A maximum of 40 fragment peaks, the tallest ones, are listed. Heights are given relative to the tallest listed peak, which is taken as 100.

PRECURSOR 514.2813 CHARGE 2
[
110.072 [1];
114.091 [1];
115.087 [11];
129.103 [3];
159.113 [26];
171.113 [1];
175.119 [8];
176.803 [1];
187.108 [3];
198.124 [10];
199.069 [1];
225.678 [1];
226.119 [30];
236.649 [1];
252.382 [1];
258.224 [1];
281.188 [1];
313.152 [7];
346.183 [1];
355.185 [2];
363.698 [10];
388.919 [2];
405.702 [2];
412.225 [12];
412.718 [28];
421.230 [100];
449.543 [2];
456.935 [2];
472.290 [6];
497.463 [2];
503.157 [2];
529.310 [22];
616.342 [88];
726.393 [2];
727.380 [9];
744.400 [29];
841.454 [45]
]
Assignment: SVPQSGPTVR (0.99)
Chemical formula: C43H74N14O15; Calculated monoisotopic mass: 1026.5458 Da; Precursor error: +2.2 ppm; Protein match: BAG family molecular chaperone regulator 4 (BAG4, O95429); Taxon: Homo sapiens; Stretches of unproven order: S1-V2, P7-V9
Fragment annotation: y8++ at 421.230, y6 at 616.342, y8 at 841.454, int(PQ) at 226.119, y7 at 744.400, y8-NH3++ at 412.718, a2 at 159.113, y5 at 529.310, int(PQ-CO) at 198.124, y7-H2O++ at 363.698, y7-NH3 at 727.380, y1 at 175.119, int(PQS) at 313.152, y4 at 472.290, b2 at 187.108, y7-H2O at 726.393

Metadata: Source species: Homo sapiens. Proteins were digested with trypsin. Frag. method: HCD.